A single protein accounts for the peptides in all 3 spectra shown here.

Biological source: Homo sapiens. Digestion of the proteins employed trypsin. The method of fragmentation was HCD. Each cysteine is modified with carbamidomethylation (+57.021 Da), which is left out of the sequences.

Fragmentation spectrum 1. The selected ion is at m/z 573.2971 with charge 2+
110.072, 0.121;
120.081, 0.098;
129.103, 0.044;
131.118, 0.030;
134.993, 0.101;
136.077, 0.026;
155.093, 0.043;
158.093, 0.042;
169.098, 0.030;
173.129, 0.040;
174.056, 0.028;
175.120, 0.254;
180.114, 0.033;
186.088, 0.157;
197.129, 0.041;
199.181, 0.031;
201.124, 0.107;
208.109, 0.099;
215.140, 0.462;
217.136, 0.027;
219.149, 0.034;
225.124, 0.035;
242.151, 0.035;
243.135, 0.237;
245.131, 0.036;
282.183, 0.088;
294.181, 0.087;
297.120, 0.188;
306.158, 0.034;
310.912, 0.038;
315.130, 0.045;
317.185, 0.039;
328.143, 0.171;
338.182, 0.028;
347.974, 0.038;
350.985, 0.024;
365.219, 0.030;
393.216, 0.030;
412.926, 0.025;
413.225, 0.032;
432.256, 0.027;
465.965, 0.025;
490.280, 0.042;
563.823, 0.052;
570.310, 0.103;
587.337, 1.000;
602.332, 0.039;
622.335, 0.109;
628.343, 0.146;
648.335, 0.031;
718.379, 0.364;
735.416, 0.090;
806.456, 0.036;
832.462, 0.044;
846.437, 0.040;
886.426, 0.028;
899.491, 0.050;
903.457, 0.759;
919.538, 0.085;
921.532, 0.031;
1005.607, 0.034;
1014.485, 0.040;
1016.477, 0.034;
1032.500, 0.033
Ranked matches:
1. LQ(+0.98)GQMPALMR - 99%
Fragment annotation:
y1-NH3 158.09
int(PA) 169.10
y1 175.12
int(GQ) 186.09
a2 215.14
int(LM-CO) 217.14
b2-H2O 225.12
b2 243.14
int(LM) 245.13
int(PAL) 282.18
y2 306.16
int(Q(+0.98)GQ) 315.13
int(MPAL) 413.23
y4 490.28
y5-NH3 570.31
y5 587.34
y6 718.38
y7 846.44
y8-NH3 886.43
y8 903.46
y9 1032.50

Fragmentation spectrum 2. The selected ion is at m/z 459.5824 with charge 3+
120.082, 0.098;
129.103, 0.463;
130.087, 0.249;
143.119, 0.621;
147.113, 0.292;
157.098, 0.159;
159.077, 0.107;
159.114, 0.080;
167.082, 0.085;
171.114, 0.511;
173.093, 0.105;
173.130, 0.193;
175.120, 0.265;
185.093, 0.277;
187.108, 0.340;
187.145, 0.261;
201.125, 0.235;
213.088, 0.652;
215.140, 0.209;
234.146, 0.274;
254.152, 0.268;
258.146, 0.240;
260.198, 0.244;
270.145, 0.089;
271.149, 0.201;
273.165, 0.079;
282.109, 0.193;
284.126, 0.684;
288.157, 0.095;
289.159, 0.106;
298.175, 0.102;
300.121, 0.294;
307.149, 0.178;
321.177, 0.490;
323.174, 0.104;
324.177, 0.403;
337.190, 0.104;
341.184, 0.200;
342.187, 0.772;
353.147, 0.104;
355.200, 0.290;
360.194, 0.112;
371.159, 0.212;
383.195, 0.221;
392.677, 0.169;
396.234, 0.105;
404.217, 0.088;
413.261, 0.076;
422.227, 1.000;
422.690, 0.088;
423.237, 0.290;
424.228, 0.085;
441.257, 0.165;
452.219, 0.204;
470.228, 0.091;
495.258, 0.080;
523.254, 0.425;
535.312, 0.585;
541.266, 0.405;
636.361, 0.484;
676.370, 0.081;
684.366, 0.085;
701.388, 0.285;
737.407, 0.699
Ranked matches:
1. VASPDAVTTITSSK - 99%
Fragment annotation:
y1-H2O 129.10
y1-NH3 130.09
a2 143.12
y1 147.11
int(SP-CO) 157.10
int(AS) 159.08
int(SP-H2O) 167.08
b2 171.11
int(VT-CO) 173.13
int(SP) 185.09
int(TI-CO) 187.15
int(VT) 201.13
int(PD) 213.09
int(TI) 215.14
y2 234.15
b3 258.15
int(SPD-H2O) 282.11
int(PDA) 284.13
int(SPD) 300.12
y3 321.18
b4-H2O 337.19
b4 355.20
int(ASPD) 371.16
int(PDAV) 383.20
y4-H2O 404.22
y4 422.23
b5-H2O 452.22
b5 470.23
b6-H2O 523.25
y5 535.31
b6 541.27
y6 636.36
y7 737.41

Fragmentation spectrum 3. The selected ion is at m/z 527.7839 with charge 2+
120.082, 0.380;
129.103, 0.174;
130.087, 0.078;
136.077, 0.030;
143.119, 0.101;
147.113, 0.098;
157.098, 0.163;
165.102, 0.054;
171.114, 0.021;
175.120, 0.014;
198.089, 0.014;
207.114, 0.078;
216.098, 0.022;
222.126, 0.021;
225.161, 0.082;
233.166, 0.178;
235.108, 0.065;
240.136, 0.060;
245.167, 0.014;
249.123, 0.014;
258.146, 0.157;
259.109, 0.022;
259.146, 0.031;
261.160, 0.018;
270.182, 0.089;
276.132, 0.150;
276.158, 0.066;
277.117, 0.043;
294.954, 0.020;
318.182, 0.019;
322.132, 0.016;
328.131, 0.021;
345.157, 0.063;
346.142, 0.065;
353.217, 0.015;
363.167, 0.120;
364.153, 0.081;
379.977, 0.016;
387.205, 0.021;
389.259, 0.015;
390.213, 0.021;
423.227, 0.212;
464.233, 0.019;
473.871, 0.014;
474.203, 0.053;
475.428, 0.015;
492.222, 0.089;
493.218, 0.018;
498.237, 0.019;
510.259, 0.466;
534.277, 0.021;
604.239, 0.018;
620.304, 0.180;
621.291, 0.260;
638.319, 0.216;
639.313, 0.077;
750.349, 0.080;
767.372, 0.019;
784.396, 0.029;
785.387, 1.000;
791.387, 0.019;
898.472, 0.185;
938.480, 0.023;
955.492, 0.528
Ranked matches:
1. VGIFQSFQ(+0.98)K - 99%
Fragment annotation:
imm F 120.08
a2 129.10
y1-NH3 130.09
int(GI-CO) 143.12
y1 147.11
b2 157.10
int(GI) 171.11
int(QS-H2O) 198.09
int(SF-CO) 207.11
int(QS) 216.10
int(IF-CO) 233.17
int(SF) 235.11
y2-H2O 258.15
int(IF) 261.16
b3 270.18
y2 276.16
int(GIF) 318.18
int(FQS-H2O) 345.16
int(SFQ(+0.98)-H2O) 346.14
int(FQS) 363.17
int(SFQ(+0.98)) 364.15
y3 423.23
y4 510.26
y5-H2O 620.30
y5-NH3 621.29
y5 638.32
y6-H2O 767.37
y6 785.39
y7 898.47
y8 955.49

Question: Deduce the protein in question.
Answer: Probable ATP-dependent RNA helicase DDX28 (DDX28, Q9NUL7).

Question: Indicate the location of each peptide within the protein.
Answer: VASPDAVTTITSSK (344-357), LQGQMPALMR (427-436), VGIFQSFQK (437-445).

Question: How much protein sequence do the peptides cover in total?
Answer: 33 of its 540 residues (6%).